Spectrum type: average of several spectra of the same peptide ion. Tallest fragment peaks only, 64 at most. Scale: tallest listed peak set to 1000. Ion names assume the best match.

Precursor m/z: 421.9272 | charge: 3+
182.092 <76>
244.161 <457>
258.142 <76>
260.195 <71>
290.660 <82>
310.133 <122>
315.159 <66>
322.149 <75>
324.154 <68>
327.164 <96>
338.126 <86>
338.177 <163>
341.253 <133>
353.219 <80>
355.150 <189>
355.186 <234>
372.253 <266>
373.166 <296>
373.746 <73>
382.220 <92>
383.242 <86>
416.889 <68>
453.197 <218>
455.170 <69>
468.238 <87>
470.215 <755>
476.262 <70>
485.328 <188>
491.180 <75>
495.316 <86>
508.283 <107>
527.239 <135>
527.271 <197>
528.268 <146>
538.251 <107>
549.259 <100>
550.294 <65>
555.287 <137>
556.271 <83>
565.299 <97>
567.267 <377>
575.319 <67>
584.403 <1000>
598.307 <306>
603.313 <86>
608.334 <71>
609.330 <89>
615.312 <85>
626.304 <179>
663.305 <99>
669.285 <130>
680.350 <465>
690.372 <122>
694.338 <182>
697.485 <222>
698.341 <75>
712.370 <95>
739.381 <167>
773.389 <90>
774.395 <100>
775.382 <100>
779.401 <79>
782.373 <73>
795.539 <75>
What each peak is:
m/z 584.403: y5
m/z 470.215: b4
m/z 680.350: b6
m/z 244.161: y2
m/z 567.267: b5
m/z 373.166: b3
m/z 372.253: y3
m/z 697.485: y6
m/z 341.253: int(VLK)
m/z 310.133: int(DPP)
m/z 549.259: b5-18
m/z 258.142: b2
Match: KEDPPIVLKPK, very high, 99%
Modifications: none
Molecular formula: C59H102N14O16
Monoisotopic mass: 1262.7598 Da
Matched intensity: 43%
Bonds covered: 7 of 10

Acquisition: The sample material stems from Zea mays. Method used for fragmentation: CID.